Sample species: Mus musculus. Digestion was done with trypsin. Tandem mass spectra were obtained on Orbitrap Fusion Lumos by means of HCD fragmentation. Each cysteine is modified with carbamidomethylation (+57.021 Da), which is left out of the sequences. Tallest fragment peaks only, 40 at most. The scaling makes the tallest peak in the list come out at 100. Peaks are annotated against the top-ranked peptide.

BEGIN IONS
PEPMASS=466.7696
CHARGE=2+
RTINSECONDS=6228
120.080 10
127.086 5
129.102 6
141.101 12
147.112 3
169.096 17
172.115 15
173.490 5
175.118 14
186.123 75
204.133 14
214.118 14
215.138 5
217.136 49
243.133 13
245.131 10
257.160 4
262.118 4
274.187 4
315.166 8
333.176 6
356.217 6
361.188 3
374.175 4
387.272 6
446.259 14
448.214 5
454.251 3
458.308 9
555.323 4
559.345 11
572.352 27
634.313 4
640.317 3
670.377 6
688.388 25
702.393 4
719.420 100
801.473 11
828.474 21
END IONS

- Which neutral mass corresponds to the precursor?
  The calculation (m/z − 1.00728) × 2 returns 931.525 Da.

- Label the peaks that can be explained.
  y1+ +R 175.12; y2+ +V 274.19; y3+ +L 387.27; y4+ +A 458.31; y5+ +N 572.35; y6+ +F 719.42; b2+ +NV 214.12; b3+ +F 361.19; y2-NH3+ 257.16; y5-NH3+ 555.32; y6-NH3+ 702.39; a2+ 186.12; int(FN) 262.12; imm F 120.08

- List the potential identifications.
  NVFNALVR [0.99]

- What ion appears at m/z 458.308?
  m/z 458.308 is y4+: the last 4 residues (ALVR), charge 1+.

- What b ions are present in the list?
  b2 and b3.

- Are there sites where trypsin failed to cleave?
  Zero.